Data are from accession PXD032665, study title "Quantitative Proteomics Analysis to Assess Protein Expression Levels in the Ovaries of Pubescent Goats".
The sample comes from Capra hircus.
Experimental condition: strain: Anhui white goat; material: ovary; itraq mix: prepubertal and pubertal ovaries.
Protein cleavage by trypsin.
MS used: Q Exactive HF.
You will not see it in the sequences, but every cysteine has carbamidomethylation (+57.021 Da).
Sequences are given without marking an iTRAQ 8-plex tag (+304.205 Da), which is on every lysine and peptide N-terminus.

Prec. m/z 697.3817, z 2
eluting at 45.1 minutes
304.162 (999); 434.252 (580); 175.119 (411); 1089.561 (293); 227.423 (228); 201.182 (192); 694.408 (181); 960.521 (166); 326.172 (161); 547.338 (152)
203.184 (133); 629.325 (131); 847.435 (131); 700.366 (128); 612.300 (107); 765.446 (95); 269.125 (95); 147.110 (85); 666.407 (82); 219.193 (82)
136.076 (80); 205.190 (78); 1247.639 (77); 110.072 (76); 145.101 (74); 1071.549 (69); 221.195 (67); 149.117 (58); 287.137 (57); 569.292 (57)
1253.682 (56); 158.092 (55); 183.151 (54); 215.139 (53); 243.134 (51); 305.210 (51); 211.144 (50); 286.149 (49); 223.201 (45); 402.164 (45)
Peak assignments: 175.119 [y1 +R], 304.162 [y2 +E], 629.325 [y5 +PLD], 700.366 [y6 +A], 847.435 [y7 +F], 960.521 [y8 +I], 434.252 [b1 +E], 547.338 [b2 +I], 694.408 [b3 +F], 765.446 [b4 +A], 158.092 [y1-NH3], 286.149 [y2-H2O], 287.137 [y2-NH3], 402.164 [y3-NH3], 612.300 [y5-NH3], 666.407 [a3], 183.151 [int. PL-CO], 211.144 [int. PL], 326.172 [int. PLD]
Proposed sequence: EIFAPLDER
Posterior probability: 0.99
Modifications: only the fixed ones
Cleavages seen: 6 of 8
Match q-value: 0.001
Neutral mass: 1392.749 Da
Residues the ladder does not order: P5-D7